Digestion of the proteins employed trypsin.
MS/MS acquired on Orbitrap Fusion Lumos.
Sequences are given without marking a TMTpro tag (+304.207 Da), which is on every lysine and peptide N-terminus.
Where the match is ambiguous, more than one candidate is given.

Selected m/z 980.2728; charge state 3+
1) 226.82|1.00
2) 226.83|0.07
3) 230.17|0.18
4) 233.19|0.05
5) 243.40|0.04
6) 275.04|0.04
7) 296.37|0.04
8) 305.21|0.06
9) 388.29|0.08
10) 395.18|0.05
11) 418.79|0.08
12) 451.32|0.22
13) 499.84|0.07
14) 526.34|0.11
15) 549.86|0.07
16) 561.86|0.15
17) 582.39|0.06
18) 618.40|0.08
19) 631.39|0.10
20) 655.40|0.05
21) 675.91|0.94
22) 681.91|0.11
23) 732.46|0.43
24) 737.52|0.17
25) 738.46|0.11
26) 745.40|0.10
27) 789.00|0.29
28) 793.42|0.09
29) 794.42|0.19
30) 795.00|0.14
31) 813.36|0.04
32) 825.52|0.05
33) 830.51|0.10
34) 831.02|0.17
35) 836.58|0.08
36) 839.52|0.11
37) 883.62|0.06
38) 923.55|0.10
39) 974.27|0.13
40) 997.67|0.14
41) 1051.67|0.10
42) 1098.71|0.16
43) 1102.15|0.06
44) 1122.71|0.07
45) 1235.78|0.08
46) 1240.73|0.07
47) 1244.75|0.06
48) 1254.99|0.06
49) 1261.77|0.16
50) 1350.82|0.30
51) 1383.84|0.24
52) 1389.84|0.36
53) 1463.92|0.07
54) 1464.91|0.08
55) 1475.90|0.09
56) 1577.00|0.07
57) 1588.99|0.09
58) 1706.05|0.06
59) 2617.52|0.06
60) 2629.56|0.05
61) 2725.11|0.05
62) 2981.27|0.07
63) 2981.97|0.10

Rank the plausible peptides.
KVSQALDILTYTNKK - 0.99

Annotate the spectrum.
451.32 [y1], 883.62 [y2], 997.67 [y3], 1098.71 [y4], 549.86 [y4++], 1261.77 [y5], 631.39 [y5++], 681.91 [y6++], 1475.90 [y7], 738.46 [y7++], 1588.99 [y8], 795.00 [y8++], 737.52 [b1], 836.58 [b2], 418.79 [b2++], 1051.67 [b4], 526.34 [b4++], 1122.71 [b5], 561.86 [b5++], 618.40 [b6++], 1350.82 [b7], 675.91 [b7++], 1463.92 [b8], 732.46 [b8++], 789.00 [b9++], 839.52 [b10++], 1244.75 [b14++], 830.51 [b10-H2O++], 831.02 [b10-NH3++], 974.27 [prec-H2O+++], 305.21 [cleaved tag], 1464.91 [b8 isotope]

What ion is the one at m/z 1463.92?
The peak at m/z 1463.92 is b8: the first 8 residues (KVSQALDI), charge 1+.

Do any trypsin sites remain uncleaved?
2, on the C-terminal side of K1 and K14.

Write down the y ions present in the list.
y1, y2, y3, y4, y5, y6, y7 and y8.

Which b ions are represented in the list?
b1, b2, b4, b5, b6, b7, b8, b9, b10 and b14.